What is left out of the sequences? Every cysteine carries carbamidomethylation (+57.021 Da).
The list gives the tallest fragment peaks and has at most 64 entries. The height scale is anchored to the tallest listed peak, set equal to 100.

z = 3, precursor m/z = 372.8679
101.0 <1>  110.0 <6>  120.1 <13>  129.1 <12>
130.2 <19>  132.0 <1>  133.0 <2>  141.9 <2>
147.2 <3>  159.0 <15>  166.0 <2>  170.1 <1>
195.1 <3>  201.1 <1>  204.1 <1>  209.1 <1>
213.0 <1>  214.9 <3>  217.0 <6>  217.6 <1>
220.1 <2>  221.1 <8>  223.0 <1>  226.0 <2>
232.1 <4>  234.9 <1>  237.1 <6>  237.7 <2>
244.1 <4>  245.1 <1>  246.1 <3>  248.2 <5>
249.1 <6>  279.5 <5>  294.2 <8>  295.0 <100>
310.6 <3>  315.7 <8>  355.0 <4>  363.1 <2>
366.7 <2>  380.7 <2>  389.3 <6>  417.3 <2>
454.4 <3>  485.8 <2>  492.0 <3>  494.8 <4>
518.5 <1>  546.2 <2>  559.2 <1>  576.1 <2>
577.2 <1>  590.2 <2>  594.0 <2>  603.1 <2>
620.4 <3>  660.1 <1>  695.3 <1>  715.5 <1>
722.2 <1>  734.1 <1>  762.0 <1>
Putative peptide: KNNEIEELK
Confidence: 0.90
Modified residues: none
Formula: C47H81N13O18
Intensity explained: 15%
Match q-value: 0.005
Order not fixed by the main ion series: N2-E6, E7-L8
Peak identities: 129.1: y1-H2O, 130.2: y1-NH3, 147.2: y1, 195.1: y3++, 389.3: y3, 494.8: y8++

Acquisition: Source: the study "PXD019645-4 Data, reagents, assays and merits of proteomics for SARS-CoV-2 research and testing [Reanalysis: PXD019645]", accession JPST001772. Cell lysates digested, fractionated, analysed by LC-MS/MS on an Orbitrap Fusion Lumos. The digesting enzyme was trypsin. The instrument was Orbitrap Fusion Lumos. MS2 resolution: low (0.5 m/z tolerance).